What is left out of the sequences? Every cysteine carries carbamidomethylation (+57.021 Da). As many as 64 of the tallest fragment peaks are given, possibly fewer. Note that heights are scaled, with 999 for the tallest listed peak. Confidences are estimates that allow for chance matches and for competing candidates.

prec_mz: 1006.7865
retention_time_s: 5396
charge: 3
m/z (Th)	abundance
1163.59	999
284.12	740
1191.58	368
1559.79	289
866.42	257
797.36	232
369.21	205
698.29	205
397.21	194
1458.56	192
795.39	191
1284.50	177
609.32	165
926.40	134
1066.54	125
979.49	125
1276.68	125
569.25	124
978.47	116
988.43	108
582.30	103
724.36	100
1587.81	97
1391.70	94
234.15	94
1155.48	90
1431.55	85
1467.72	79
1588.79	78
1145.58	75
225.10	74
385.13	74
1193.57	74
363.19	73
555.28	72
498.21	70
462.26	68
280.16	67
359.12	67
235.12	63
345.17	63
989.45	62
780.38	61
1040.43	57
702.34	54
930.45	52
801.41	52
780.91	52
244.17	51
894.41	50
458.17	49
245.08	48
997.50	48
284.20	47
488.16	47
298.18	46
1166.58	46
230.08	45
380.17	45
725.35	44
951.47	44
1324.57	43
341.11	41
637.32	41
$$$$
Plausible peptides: no peptide assigned
Neutral mass: 3017.338 Da

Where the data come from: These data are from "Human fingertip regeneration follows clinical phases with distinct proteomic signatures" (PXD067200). The sample is from Homo sapiens. Recorded for this sample: material: wound fluid; clinical group: fingertip amputation wound; treatment: silicone finger cap. The digestion used trypsin. Tandem mass spectra were obtained on Q Exactive HF.